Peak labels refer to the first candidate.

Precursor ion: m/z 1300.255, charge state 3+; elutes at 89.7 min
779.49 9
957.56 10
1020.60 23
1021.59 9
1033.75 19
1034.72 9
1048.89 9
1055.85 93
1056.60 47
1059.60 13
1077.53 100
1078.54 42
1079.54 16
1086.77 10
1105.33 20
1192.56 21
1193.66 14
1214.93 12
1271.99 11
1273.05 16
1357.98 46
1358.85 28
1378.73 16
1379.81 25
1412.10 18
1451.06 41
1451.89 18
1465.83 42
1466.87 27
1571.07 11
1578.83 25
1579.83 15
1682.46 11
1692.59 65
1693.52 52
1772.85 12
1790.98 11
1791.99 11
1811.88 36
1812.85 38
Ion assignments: none
Sequence: no peptide assigned
Precursor neutral mass: 3897.743 Da

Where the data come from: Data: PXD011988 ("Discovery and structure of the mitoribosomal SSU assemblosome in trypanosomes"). The sample was prepared from Trypanosoma brucei brucei TREU927. Conditions of this sample: strain: TREU927; material: affinity-purified mitoribosomal small subunit assembly intermediate. Peptides were produced with trypsin as the protease. Instrument used: LTQ Orbitrap Elite. Fragments were measured at unit resolution, so match them within 0.5 m/z.